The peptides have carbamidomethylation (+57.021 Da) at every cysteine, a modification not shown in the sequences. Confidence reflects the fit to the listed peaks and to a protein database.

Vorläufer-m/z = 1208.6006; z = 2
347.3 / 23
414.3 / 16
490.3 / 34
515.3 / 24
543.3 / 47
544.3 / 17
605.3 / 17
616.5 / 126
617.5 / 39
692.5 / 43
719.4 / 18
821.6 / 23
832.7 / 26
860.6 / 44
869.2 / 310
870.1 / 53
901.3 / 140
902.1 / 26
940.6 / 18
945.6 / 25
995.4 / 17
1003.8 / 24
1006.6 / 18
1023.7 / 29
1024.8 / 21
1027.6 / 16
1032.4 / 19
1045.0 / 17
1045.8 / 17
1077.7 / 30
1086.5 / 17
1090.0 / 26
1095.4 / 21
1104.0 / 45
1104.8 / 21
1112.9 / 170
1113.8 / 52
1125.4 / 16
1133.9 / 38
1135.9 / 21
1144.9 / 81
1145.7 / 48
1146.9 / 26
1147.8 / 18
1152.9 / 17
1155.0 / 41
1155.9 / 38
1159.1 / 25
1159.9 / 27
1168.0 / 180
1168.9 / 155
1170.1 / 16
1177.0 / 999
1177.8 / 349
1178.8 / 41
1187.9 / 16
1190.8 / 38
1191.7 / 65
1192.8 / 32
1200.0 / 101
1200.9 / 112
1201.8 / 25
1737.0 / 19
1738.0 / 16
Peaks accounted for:
ion	m/z
y3+ +TVK	347.3
y6+ +GLV	616.5
y8+ +TD	832.7
y10+ +SS	1006.6
y12+ +GH	1200.9
y21++	1144.9
b3+ +KRE	414.3
b4+ +E	543.3
b16++	901.3
a4+	515.3
b4+ isotope	544.3
y6+ isotope	617.5
y12+ isotope	1201.8
Interpretation: KREEM[Oxidation]RPSGEGHSSTDGLVTVK
Assignment confidence: 0.90
Modifications: oxidation on M5; Chemical formula: C98H166N32O37S; Calculated mass: 2415.1812 Da; Mass error: +2.2 ppm; Explained intensity: 17%; Cleavages seen: 8 of 21; Protein: Uncharacterized protein (TGME49_222350, S8GJP0); Location: 377-398; Organism: Toxoplasma gondii; Precursor neutral mass: 2415.187 Da; Order taken from the database: R2-E3, M5-E10, G11-H12, T15-D16, G17-V19, T20-K22

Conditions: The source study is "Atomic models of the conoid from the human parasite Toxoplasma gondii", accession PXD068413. The sample originates from Toxoplasma gondii. The peptides come from proteins digested with trypsin. Acquisition was done on Orbitrap Eclipse. Low-resolution MS/MS; allow 0.5 m/z on fragment masses.